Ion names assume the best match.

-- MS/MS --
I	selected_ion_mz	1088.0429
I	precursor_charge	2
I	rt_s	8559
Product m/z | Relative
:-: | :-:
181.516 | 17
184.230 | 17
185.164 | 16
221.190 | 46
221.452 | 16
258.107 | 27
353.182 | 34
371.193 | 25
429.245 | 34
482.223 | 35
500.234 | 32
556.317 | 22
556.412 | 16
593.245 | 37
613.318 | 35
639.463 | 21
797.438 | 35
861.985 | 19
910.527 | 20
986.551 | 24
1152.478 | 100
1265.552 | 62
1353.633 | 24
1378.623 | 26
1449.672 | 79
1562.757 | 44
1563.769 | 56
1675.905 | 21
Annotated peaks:
593.245: y5
1152.478: y10
1265.552: y11
1378.623: y12
1449.672: y13
1562.757: y14
371.193: b3
500.234: b4
613.318: b5
797.438: b7
910.527: b8
353.182: b3-H2O
482.223: b4-H2O
258.107: QE internal
1563.769: y14 M+1
Peptide matches:
1. ELQEIIAILGMEELSDEDK | fairly confident
PTMs: none; Monoisotopic mass: 2174.0664 Da; Backbone bonds with an ion: 8 of 18; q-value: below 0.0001; Source protein: ATP synthase subunit beta (atpD, O67828); Position in protein: 384-402

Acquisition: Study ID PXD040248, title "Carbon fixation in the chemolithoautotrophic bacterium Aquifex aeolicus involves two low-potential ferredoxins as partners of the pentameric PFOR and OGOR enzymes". Taxon: Aquifex aeolicus. The sample: strain: VF5; material: cells; medium: SME mineral medium with thiosulfate under H2/CO2; time: late exponential phase; extract: total protein extract (5% SDS), S-Trap digestion. Proteins were proteolysed with trypsin. Instrument and fragmentation method: Q Exactive, HCD.